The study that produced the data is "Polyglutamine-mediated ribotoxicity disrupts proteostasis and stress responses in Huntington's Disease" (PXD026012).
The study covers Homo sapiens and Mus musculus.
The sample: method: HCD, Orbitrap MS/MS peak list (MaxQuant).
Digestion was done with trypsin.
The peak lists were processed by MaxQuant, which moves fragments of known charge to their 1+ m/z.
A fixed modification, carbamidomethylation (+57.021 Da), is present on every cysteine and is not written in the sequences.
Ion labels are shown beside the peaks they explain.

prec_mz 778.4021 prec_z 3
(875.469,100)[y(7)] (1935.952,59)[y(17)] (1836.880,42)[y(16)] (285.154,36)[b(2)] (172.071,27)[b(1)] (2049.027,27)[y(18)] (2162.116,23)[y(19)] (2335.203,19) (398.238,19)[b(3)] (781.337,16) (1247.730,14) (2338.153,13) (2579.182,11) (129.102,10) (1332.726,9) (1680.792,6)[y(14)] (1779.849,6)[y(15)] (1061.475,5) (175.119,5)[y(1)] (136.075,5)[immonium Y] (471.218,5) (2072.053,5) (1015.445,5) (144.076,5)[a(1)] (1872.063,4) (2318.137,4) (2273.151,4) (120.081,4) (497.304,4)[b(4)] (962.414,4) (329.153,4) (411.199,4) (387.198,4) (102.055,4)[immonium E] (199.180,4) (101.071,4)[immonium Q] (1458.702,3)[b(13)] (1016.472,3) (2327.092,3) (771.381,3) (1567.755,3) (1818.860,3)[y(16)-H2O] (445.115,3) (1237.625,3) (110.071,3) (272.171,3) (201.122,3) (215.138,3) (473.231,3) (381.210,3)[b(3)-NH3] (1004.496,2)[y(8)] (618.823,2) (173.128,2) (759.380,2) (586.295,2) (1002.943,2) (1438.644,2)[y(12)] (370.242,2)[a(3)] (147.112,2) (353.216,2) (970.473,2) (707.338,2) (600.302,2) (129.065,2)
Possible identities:
1. [Carbamyl]-QLIVGVNKMDSTEPPYSQKR	very likely
PTMs: carbamylation on the N-terminus
Chemical formula: C100H165N29O33S
Neutral mass: 2332.184 Da
Order not fixed by the main ion series: N7-K8, M9-T12, P14-K19